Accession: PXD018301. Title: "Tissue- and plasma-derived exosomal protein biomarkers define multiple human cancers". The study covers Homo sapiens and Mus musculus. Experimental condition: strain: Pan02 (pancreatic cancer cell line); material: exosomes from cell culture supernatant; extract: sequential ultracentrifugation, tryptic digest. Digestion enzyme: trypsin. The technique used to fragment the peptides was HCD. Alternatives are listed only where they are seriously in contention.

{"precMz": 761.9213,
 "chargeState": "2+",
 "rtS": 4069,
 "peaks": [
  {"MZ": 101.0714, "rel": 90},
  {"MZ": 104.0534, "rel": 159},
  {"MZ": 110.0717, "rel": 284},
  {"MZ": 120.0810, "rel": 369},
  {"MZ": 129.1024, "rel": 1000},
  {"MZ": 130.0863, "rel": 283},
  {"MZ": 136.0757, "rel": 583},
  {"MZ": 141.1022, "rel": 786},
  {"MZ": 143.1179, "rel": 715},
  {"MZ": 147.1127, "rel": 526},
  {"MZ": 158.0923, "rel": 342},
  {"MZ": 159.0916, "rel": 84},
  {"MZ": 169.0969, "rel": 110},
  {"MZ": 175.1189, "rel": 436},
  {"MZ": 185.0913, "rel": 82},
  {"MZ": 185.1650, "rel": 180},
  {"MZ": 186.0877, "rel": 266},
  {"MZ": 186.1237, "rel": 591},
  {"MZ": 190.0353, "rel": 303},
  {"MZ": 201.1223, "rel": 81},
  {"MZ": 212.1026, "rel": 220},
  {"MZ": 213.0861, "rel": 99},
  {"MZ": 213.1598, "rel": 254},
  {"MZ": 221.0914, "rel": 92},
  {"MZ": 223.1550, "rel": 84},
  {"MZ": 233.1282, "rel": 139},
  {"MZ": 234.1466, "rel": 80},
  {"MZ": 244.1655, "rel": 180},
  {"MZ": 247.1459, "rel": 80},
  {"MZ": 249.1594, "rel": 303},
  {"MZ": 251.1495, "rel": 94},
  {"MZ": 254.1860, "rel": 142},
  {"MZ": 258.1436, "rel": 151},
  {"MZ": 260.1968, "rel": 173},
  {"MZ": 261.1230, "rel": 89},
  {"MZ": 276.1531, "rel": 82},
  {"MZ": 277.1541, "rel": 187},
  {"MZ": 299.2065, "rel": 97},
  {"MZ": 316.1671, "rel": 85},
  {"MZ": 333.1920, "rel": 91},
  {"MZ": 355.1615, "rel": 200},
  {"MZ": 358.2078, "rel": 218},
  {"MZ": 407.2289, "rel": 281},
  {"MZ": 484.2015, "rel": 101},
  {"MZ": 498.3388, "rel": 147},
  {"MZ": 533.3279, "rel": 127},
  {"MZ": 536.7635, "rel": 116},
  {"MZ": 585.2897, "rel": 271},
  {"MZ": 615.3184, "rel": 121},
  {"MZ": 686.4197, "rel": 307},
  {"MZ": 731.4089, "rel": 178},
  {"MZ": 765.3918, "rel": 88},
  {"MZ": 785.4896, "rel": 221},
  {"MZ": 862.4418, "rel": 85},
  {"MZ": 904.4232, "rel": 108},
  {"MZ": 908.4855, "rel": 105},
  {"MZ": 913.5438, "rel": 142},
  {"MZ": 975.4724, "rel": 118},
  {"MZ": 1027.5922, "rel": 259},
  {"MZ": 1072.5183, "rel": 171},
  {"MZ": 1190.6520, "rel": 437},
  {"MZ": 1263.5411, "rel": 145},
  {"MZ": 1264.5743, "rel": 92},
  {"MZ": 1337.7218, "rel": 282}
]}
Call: K(cam)FYNQVSTPLLR, probability 0.60; (cam)-KFYNQVSTPLLR, probability 0.30
Precursor neutral mass: 1521.828 Da
Assigned peaks, assuming the first: 175.1189 [y1], 498.3388 [y4], 686.4197 [y6], 785.4896 [y7], 913.5438 [y8], 1027.5922 [y9], 1190.6520 [y10], 1337.7218 [y11], 333.1920 [b2], 158.0923 [y1-NH3], 316.1671 [b2-NH3], 101.0714 [Q immonium], 120.0810 [F immonium], 136.0757 [Y immonium]